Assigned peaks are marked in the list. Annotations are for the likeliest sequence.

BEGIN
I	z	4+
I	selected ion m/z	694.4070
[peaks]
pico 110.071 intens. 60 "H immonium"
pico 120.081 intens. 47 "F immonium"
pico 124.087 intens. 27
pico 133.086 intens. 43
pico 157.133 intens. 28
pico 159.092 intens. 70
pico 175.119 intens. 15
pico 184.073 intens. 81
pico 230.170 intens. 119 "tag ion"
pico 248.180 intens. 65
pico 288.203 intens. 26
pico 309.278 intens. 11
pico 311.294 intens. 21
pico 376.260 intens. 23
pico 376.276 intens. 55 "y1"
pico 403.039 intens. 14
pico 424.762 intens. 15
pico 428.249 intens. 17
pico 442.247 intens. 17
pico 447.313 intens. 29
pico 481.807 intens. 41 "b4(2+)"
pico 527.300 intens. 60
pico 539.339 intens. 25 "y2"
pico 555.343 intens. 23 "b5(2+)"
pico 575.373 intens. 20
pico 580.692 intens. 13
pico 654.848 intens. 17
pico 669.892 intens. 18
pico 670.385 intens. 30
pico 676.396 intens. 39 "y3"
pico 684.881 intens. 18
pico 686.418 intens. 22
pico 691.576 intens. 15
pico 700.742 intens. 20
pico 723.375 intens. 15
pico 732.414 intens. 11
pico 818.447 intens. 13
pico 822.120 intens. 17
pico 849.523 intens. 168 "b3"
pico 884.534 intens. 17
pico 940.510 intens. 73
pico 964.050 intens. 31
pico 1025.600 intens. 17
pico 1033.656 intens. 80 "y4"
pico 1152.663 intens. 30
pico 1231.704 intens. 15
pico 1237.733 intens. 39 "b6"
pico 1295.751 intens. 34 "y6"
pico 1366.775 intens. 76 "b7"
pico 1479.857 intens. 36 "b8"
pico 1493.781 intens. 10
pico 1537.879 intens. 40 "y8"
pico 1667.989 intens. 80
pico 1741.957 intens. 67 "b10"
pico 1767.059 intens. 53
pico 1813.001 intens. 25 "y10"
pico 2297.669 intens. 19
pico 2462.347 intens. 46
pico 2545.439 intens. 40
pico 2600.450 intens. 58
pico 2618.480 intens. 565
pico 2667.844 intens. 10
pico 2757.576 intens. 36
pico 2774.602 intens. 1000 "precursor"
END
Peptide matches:
* (tmt)-FK(tmt)DIFQEIFDK(tmt)HYK(tmt) | 0.99
Modified residues: a TMT 6/10/11-plex tag on the N-terminus, a TMT 6/10/11-plex tag on K2, a TMT 6/10/11-plex tag on K11 and a TMT 6/10/11-plex tag on K14; Formula: C122[13C]16H208N24[15N]4O31; Theoretical neutral mass: 2773.5978 Da; Mass error: +0.4 ppm; Share of listed intensity explained: 51%; Bond coverage: 10 of 13; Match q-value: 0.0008; Protein: Isocitrate dehydrogenase [NADP], mitochondrial (IDH2, P48735); Species: Homo sapiens; Measured neutral mass: 2773.599 Da; Order not shown by the fragments: F1-D3, F9-D10

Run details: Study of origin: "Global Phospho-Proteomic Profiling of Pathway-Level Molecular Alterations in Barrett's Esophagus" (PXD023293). The biological material was derived from Homo sapiens. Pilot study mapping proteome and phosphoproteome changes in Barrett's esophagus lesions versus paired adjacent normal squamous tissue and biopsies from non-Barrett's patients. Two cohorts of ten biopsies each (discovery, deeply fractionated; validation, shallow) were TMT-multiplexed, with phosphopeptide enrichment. Sample details: material: esophageal biopsy; multiplexed: Barrett's esophagus, paired adjacent normal and non-Barrett's control biopsies. The digestion used trypsin. Run on Q Exactive HF-X. Fragments with a clear isotope pattern were recalculated as singly charged ions.